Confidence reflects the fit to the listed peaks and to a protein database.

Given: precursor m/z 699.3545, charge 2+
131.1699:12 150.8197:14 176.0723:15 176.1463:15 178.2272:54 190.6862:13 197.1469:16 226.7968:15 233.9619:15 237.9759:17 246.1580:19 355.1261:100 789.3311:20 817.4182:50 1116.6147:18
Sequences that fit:
* [Gln->pyro-Glu]-QDQLLTQNIDAR - 90%
Monoisotopic mass: 1396.6947 Da | Explained intensity: 43% | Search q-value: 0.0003 | Source protein: Tetratricopeptide repeat protein (PBANKA_0711000, A0A509AJS4) | Protein positions: 166-177 | Precursor neutral mass: 1396.694 Da | Order not fixed by the main ion series: Q1-Q3, T6-D10, A11-R12
Marked peaks:
131.1699 12 none
150.8197 14 none
176.0723 15 none
176.1463 15 none
178.2272 54 none
190.6862 13 none
197.1469 16 none
226.7968 15 none
233.9619 15 none
237.9759 17 none
246.1580 19 y2+
355.1261 100 b3+
789.3311 20 none
817.4182 50 y7+
1116.6147 18 none

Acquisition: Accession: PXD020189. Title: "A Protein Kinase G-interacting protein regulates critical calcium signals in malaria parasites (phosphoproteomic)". Biological source: Plasmodium berghei ANKA. The sample: strain: ANKA. Peptides were generated by digestion with trypsin. Note that the instrument was Orbitrap Fusion Lumos.